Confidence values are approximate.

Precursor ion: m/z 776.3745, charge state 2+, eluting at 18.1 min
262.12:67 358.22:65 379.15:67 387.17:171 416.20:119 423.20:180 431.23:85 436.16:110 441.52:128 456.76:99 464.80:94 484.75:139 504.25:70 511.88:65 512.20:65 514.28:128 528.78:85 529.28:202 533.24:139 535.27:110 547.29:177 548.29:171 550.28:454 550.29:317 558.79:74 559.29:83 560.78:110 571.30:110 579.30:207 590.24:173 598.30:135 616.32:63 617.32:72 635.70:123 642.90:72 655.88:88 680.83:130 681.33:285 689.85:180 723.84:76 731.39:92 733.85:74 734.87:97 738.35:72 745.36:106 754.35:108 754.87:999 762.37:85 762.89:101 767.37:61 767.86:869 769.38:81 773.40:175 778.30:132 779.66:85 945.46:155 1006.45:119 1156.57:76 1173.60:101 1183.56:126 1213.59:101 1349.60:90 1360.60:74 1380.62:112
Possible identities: {"[+43.0058]-MFGGPGTASRPSSTR": 0.40}
Precursor neutral mass: 1550.734 Da
Labelled peaks: 431.23: y8^2, 558.79: y11^2, 1173.60: y12, 379.15: b3, 436.16: b4, 590.24: b6, 529.28: y5-H2O, 1156.57: y12-NH3, 1213.59: y13-NH3, 680.83: y14-NH3^2, 1360.60: b14-NH3, 767.37: precursor-H2O^2, 767.86: precursor-NH3^2, 559.29: y11^2 13C

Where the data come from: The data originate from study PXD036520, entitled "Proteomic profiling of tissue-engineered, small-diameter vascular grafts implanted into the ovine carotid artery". Sample organism: Ovis aries. Proteomic profiling of biodegradable small-diameter tissue-engineered vascular grafts explanted from the sheep carotid artery after long-term implantation, to find molecular signatures of graft remodelling or failure. Grafts are compared with intact contralateral carotid arteries from the same animals. Digested with trypsin. MS used: timsTOF Pro.